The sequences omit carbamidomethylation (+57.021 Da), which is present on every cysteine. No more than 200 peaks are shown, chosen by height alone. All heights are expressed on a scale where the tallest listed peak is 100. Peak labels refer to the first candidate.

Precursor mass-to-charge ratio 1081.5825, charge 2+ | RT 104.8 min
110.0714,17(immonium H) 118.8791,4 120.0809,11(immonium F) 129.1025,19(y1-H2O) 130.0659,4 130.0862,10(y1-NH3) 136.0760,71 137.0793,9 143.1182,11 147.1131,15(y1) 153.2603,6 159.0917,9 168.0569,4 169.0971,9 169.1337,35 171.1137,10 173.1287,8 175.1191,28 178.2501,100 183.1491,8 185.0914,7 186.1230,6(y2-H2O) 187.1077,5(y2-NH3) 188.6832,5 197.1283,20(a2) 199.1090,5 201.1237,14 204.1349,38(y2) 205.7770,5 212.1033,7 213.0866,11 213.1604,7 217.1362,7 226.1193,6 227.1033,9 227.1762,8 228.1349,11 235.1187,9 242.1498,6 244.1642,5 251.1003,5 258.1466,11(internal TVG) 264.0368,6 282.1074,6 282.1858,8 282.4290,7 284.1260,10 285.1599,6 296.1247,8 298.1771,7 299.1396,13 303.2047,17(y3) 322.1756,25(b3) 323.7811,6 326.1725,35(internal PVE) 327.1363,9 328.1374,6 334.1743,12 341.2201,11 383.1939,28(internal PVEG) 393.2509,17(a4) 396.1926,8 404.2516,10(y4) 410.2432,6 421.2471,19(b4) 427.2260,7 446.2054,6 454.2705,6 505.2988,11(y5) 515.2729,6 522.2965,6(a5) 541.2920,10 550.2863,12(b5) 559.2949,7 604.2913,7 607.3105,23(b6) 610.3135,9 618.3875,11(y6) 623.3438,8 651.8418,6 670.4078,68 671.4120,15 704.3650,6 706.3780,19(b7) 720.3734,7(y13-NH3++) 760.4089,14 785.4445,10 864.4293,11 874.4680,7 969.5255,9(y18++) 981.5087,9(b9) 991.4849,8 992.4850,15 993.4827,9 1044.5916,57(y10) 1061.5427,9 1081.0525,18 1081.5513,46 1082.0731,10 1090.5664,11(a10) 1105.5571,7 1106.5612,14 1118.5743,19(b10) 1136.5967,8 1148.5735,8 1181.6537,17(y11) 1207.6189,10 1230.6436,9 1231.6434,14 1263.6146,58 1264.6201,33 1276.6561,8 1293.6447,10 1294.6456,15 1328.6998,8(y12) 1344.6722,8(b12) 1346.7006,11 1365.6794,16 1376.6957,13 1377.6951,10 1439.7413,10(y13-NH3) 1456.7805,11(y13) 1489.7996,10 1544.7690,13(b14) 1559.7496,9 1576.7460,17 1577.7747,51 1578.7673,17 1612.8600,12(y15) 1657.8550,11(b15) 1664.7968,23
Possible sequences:
  [-17.0265]-QLPVEGVQFHPESILTTVGK (confidence 0.99)
Chemical formula: C99H156N24O30; Calculated monoisotopic mass: 2161.1419 Da; Matched intensity: 32%; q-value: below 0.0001; Order taken from the database: Q1-L2, P11-E12, S13-I14

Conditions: Sample from Moorella thermoacetica ATCC 39073. Conditions of this sample: strain: ATCC 39073. The proteins underwent trypsin digestion. Which instrument and fragmentation? Orbitrap Fusion Lumos and HCD.